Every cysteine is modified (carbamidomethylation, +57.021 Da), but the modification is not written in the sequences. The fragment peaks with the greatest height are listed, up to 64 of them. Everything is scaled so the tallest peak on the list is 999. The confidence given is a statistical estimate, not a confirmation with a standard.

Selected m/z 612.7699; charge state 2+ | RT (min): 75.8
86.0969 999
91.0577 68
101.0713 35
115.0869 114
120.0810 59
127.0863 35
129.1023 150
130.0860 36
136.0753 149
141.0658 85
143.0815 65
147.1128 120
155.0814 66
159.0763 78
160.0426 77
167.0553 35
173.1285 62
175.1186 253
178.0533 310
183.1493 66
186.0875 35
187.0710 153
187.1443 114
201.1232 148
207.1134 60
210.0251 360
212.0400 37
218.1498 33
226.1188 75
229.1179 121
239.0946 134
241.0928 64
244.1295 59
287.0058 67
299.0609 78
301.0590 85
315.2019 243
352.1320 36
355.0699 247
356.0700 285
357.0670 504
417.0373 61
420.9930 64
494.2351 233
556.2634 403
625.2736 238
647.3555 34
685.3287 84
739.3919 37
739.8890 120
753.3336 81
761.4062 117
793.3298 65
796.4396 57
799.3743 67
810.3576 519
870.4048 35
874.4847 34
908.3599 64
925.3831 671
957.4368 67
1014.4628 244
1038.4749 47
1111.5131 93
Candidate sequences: {"ADIDGQMGFDR": "99%"}
Modified residues: none
Molecular formula: C50H77N15O19S
Share of listed intensity explained: 38%
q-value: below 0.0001
Measured neutral mass: 1223.525 Da
Labelled peaks: imm(L/I) = 86.0969, imm(Q) = 101.0713, imm(F) = 120.0810, a2 = 159.0763, y1 = 175.1186, b2 = 187.0710, y4 = 494.2351, y5 = 625.2736, y6 = 753.3336, y7-NH3 = 793.3298, y7 = 810.3576, y8-NH3 = 908.3599, y8 = 925.3831, y9 = 1038.4749

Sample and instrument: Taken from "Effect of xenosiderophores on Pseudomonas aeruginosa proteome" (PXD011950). Species sampled: Pseudomonas aeruginosa PAO1. The proteins were cleaved with trypsin. Instrument of acquisition: Q Exactive.